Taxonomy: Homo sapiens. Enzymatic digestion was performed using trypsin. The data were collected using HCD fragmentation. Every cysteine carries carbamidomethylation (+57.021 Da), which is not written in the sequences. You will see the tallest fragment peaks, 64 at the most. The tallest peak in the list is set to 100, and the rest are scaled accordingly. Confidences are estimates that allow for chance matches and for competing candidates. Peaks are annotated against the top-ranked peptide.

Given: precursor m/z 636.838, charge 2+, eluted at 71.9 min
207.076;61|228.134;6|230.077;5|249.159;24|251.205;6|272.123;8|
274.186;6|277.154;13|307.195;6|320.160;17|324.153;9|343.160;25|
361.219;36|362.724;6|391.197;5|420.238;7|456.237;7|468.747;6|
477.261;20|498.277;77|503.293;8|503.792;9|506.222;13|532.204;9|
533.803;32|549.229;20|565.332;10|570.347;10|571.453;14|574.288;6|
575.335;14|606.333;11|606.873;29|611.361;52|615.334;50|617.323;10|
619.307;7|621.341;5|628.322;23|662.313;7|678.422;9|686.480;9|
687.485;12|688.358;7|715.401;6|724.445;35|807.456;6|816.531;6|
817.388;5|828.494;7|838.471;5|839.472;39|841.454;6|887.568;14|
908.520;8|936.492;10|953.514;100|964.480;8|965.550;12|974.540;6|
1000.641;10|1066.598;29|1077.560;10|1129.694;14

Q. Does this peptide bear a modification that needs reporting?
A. Yes, modified as follows: carbamylation on the N-terminus.

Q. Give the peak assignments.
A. y2 +VR at 274.186, y3 +S at 361.219, y4 +H at 498.277, y5 +I at 611.361, y6 +L at 724.445, y6(2+) at 362.724, y7 +D at 839.472, y7(2+) at 420.238, y8 +N at 953.514, y8(2+) at 477.261, y9 +L at 1066.598, y9(2+) at 533.803, b1 +[Carbamyl]-Y at 207.076, b2 +L at 320.160, b4 +ND at 549.229, b5 +L at 662.313, y8-NH3 at 936.492, y8-NH3(2+) at 468.747, b4-NH3 at 532.204, precursor-NH3(2+) at 628.322, int. LN at 228.134, int. ND at 230.077, int. LND at 343.160

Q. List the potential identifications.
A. [Carbamyl]-YLNDLIHSVR [confident, 99%]